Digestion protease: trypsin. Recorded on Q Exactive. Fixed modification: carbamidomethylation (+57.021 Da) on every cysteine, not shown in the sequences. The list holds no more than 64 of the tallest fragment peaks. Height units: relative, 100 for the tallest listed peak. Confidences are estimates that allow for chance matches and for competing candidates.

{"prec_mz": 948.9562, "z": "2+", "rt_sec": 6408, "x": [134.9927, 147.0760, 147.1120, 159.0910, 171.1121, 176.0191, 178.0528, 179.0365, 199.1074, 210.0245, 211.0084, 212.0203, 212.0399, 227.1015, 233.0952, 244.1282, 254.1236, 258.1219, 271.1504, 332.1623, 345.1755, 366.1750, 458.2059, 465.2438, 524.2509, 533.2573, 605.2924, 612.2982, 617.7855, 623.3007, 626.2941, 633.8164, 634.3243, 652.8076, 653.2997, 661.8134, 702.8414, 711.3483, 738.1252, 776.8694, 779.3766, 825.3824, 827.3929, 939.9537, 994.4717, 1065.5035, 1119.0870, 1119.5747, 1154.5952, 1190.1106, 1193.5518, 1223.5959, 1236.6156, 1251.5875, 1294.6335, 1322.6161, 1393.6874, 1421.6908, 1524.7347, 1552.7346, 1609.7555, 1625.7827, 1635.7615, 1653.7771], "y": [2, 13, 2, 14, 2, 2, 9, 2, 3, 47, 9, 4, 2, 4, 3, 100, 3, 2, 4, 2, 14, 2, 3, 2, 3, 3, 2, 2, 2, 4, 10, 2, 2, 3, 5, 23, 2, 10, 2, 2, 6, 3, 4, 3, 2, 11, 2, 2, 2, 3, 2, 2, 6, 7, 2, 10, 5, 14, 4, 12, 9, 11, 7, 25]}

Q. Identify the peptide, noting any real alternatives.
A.
#1 NRPPGAADNTAWAVMTPQ [almost certain]

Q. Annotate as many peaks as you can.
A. 147.0760 (y1) | 244.1282 (y2) | 345.1755 (y3) | 271.1504 (b2) | 779.3766 (b8) | 994.4717 (b10) | 1065.5035 (b11) | 533.2573 (b11^2) | 1251.5875 (b12) | 626.2941 (b12^2) | 1322.6161 (b13) | 661.8134 (b13^2) | 1421.6908 (b14) | 711.3483 (b14^2) | 1552.7346 (b15) | 776.8694 (b15^2) | 1653.7771 (b16) | 827.3929 (b16^2) | 227.1015 (y2-17) | 458.2059 (y4-18) | 254.1236 (b2-17) | 524.2509 (b11-18^2) | 617.7855 (b12-17^2) | 652.8076 (b13-18^2) | 653.2997 (b13-17^2) | 702.8414 (b14-17^2) | 1635.7615 (b16-18) | 1223.5959 (a12) | 1294.6335 (a13) | 1393.6874 (a14) | 1524.7347 (a15) | 1625.7827 (a16) | 939.9537 (precursor-18^2) | 171.1121 (internal AV) | 199.1074 (internal TP) | 233.0952 (internal MT) | 258.1219 (internal AW) | 332.1623 (internal VMT) | 159.0910 (imm(W))

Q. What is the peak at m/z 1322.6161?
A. What appears at m/z 1322.6161 is b13, namely the first 13 residues (NRPPGAADNTAWA), charge 1+.